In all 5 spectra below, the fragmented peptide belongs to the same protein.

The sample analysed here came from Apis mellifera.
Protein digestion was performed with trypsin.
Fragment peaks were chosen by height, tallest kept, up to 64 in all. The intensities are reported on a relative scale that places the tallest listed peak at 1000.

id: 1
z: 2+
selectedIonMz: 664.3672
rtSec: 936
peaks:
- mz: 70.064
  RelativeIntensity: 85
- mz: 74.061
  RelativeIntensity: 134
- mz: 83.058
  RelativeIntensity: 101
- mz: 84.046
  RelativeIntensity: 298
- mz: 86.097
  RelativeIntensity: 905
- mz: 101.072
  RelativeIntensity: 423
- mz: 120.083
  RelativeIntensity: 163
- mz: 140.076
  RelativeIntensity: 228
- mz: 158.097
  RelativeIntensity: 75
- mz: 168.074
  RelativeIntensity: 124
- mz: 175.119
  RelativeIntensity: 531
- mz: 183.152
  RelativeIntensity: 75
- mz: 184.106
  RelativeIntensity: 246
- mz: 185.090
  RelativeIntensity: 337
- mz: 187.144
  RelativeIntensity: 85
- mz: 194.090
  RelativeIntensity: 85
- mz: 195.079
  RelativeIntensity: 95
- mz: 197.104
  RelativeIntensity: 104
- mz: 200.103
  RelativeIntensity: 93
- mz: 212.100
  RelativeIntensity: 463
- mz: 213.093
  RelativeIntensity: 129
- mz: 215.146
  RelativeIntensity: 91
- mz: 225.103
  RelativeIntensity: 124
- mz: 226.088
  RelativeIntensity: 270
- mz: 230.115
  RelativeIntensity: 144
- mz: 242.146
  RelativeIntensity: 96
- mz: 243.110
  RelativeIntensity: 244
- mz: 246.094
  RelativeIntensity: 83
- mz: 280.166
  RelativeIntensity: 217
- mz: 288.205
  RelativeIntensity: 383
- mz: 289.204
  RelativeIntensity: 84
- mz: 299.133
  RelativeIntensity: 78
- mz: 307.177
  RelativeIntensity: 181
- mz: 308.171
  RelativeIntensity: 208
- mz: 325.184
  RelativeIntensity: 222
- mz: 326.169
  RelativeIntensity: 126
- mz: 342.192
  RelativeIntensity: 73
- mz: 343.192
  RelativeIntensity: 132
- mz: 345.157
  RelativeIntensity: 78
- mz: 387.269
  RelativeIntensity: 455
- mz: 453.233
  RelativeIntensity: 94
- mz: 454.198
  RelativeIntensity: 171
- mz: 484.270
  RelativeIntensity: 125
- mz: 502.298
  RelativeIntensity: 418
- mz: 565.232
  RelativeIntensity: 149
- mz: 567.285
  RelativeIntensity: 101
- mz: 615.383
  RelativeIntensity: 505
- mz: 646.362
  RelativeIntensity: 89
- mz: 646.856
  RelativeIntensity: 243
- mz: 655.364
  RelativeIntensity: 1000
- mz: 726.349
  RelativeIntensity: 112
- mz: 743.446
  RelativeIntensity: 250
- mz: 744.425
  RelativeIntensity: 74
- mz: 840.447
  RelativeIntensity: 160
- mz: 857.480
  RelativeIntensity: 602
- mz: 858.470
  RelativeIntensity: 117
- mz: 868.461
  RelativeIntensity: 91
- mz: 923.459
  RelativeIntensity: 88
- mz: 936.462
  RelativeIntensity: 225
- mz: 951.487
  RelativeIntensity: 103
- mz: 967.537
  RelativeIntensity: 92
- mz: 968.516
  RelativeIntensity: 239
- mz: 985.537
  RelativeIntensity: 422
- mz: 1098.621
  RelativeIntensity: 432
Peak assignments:
- 175.119: y1
- 288.205: y2
- 387.269: y3
- 502.298: y4
- 615.383: y5
- 743.446: y6
- 857.480: y7
- 985.537: y8
- 1098.621: y9
- 230.115: b2
- 343.192: b3
- 158.097: y1-NH3
- 840.447: y7-NH3
- 967.537: y8-H2O
- 968.516: y8-NH3
- 212.100: b2-H2O
- 213.093: b2-NH3
- 325.184: b3-H2O
- 326.169: b3-NH3
- 453.233: b4-H2O
- 567.285: b5-H2O
- 923.459: b8-H2O
- 101.072: a1
- 655.364: prec-H2O 2+
- 242.146: internal-LQ
- 243.110: internal-QN
- 74.061: imm(T)
- 84.046: imm(Q-NH3)
- 86.097: imm(L/I)
- 289.204: y2 isotope
- 858.470: y7 isotope
Best hit: QTLQNQLDVLR (99%)

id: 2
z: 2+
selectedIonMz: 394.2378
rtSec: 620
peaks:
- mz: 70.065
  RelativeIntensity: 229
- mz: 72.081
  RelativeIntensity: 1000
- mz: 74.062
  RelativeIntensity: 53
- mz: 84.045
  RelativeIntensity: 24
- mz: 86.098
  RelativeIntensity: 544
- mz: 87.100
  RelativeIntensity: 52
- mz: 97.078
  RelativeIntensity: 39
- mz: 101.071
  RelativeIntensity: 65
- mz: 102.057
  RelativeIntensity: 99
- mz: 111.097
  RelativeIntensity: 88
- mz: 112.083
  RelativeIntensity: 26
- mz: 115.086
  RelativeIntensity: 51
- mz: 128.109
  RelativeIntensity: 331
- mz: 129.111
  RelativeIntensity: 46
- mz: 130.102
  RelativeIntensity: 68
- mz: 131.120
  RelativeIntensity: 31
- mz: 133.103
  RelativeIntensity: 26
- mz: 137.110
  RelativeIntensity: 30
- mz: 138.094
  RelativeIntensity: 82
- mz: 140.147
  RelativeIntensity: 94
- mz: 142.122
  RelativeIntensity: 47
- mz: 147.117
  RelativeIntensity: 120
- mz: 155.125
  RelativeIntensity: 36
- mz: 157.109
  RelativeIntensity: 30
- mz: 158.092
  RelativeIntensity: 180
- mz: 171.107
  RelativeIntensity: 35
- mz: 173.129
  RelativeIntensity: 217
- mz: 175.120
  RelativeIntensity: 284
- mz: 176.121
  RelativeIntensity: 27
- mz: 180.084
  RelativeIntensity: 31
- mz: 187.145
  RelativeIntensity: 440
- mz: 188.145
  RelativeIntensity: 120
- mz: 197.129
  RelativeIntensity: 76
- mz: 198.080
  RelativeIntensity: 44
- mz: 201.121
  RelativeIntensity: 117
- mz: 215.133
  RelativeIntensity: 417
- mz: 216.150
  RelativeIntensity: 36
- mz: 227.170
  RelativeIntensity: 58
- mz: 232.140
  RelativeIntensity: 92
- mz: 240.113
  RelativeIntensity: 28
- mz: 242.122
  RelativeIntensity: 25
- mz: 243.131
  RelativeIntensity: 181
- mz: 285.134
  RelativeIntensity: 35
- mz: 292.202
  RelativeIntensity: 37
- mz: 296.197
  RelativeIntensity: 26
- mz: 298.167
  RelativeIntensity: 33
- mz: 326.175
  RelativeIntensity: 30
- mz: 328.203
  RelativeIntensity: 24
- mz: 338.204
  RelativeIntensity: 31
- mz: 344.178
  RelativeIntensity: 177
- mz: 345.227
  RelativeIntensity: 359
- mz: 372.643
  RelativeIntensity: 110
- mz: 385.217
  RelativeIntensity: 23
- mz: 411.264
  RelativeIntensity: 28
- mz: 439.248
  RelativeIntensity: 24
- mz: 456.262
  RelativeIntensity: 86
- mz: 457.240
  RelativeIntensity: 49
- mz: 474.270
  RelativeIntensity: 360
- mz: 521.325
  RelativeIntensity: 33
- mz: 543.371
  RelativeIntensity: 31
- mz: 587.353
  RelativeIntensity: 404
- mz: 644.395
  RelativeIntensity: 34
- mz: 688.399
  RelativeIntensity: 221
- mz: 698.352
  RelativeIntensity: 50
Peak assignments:
- 175.120: y1
- 232.140: y2
- 345.227: y3
- 474.270: y4
- 587.353: y5
- 688.399: y6
- 201.121: b2
- 157.109: y1-H2O
- 158.092: y1-NH3
- 328.203: y3-NH3
- 456.262: y4-H2O
- 457.240: y4-NH3
- 296.197: b3-H2O
- 173.129: a2
- 243.131: internal-LE
- 326.175: internal-TLE-H2O
- 344.178: internal-TLE
- 72.081: imm(V)
- 74.062: imm(T)
- 84.045: imm(E-H2O)
- 86.098: imm(L/I)
- 102.057: imm(E)
- 129.111: imm(R)
- 87.100: imm(L/I) isotope
- 176.121: y1 isotope
Best hit: VTLEIGR (99%)

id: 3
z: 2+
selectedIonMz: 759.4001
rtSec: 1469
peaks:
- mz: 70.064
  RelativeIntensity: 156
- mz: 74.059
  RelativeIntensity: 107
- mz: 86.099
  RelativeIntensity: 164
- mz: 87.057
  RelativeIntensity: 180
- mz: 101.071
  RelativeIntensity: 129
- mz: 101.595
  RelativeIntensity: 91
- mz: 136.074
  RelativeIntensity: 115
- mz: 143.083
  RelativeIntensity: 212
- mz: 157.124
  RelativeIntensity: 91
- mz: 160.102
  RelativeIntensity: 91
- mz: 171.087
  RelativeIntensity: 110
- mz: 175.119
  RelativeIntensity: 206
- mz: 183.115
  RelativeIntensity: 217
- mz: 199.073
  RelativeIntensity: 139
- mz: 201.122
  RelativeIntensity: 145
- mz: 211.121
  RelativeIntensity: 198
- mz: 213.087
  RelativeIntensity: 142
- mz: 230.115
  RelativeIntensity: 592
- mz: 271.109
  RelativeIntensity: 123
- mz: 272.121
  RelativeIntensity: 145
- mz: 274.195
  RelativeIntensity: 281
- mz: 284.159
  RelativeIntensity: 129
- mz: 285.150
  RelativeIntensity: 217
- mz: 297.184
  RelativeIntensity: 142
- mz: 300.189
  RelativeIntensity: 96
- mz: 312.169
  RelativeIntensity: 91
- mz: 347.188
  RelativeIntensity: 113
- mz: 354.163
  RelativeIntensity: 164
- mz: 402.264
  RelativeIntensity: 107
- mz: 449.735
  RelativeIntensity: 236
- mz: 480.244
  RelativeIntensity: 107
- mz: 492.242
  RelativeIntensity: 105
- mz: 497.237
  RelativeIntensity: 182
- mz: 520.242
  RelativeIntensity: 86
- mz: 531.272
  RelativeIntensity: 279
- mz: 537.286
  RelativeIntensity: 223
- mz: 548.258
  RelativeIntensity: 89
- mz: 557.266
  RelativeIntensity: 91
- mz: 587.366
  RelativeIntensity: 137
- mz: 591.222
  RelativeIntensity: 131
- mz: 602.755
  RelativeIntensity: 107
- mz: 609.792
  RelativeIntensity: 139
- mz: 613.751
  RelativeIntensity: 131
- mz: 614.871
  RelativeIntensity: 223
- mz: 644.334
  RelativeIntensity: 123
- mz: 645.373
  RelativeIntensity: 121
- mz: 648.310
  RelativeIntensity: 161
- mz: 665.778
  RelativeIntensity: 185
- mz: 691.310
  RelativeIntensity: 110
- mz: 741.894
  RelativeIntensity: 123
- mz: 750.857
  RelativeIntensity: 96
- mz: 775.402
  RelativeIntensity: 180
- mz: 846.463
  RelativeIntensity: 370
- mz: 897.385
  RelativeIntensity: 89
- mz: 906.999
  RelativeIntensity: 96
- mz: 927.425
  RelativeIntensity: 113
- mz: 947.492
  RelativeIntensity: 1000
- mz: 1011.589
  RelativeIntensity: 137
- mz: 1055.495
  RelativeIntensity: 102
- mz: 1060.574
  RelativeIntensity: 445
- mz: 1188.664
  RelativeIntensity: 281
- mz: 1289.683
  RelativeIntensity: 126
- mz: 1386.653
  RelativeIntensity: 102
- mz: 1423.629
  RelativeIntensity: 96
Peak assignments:
- 175.119: y1
- 274.195: y2
- 531.272: y4
- 775.402: y6
- 846.463: y7
- 947.492: y8
- 1060.574: y9
- 1188.664: y10
- 1289.683: y11
- 645.373: y11 2+
- 201.122: a2
- 74.059: imm(T)
- 101.071: imm(Q)
Best hit: EVTQLTAMLEQVR (99%)

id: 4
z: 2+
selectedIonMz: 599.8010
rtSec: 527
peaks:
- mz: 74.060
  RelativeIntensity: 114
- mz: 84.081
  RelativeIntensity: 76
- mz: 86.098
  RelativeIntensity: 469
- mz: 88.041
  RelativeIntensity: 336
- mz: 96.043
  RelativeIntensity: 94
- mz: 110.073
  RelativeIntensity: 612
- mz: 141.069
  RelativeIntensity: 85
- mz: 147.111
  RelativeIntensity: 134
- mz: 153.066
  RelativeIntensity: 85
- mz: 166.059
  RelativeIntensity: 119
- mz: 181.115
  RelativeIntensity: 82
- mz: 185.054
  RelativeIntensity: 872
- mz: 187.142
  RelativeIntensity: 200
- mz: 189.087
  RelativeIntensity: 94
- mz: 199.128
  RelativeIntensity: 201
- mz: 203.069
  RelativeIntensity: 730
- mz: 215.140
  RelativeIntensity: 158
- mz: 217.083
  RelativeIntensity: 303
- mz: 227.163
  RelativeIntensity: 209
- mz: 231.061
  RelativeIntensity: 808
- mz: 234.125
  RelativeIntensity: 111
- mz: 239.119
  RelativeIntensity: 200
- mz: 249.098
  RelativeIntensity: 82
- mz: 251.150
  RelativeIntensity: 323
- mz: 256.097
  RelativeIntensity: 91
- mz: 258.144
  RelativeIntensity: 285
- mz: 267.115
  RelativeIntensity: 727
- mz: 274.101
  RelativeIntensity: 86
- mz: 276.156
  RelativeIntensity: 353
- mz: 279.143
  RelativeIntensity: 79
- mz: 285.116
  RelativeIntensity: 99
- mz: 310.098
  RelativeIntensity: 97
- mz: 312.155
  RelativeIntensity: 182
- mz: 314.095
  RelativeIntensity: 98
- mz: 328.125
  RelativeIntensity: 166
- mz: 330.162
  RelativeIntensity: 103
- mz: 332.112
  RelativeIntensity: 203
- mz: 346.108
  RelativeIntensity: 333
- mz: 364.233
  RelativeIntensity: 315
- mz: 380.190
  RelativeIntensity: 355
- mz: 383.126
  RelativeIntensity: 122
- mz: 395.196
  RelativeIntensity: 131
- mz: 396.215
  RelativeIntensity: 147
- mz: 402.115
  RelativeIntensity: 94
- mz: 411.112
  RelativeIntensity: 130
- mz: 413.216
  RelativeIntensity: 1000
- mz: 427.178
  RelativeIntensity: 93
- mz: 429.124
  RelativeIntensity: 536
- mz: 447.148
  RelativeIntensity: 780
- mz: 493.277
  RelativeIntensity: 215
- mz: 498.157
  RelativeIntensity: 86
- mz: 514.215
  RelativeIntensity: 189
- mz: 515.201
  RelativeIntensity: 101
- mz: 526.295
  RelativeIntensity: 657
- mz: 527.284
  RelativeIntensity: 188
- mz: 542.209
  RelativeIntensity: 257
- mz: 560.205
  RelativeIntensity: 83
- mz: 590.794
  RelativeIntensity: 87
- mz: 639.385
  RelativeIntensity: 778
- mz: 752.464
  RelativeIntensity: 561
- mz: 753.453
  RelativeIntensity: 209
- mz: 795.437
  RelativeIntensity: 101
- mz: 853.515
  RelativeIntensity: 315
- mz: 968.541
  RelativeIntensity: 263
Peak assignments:
- 147.111: y1
- 276.156: y2
- 413.216: y3
- 526.295: y4
- 639.385: y5
- 752.464: y6
- 853.515: y7
- 968.541: y8
- 231.061: b2
- 447.148: b4
- 258.144: y2-H2O
- 395.196: y3-H2O
- 429.124: b4-H2O
- 542.209: b5-H2O
- 88.041: a1
- 203.069: a2
- 590.794: prec-H2O 2+
- 187.142: internal-TL-CO
- 189.087: internal-DT-CO
- 215.140: internal-TL
- 217.083: internal-DT
- 251.150: internal-IH
- 312.155: internal-DTL-H2O
- 314.095: internal-DDT-H2O
- 330.162: internal-DTL
- 332.112: internal-DDT
- 364.233: internal-IIH
- 380.190: internal-IHE
- 493.277: internal-IIHE
- 74.060: imm(T)
- 84.081: imm(K-NH3)
- 86.098: imm(L/I)
- 110.073: imm(H)
Best hit: DDDTLIIHEK (99%)

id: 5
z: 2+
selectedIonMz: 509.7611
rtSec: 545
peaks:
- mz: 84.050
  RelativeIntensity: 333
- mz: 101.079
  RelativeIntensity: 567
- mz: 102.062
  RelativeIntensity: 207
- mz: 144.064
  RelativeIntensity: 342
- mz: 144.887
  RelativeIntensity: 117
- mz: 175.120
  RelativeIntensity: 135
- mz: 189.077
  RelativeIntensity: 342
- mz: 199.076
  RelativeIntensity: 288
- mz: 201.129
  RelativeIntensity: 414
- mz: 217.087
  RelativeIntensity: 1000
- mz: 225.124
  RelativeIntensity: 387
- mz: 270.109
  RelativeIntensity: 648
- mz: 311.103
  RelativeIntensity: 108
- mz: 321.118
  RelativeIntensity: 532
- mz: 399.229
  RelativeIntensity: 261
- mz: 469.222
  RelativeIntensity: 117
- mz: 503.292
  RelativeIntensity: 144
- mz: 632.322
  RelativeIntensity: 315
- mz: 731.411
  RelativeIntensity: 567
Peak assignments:
- 175.120: y1
- 503.292: y4
- 632.322: y5
- 731.411: y6
- 217.087: b2
- 399.229: y3-NH3
- 199.076: b2-H2O
- 270.109: b3-H2O
- 201.129: internal-SL
Best hit: DTAVESLQR (99%)

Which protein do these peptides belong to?
Uncharacterized protein LOC726347 (LOC726347, A0A7M7MY95).

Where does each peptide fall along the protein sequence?
DDDTLIIHEK (322-331), DTAVESLQR (487-495), VTLEIGR (913-919), QTLQNQLDVLR (974-984), EVTQLTAMLEQVR (1042-1054).

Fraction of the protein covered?
covered=50; length=1169 residues; coverage=4%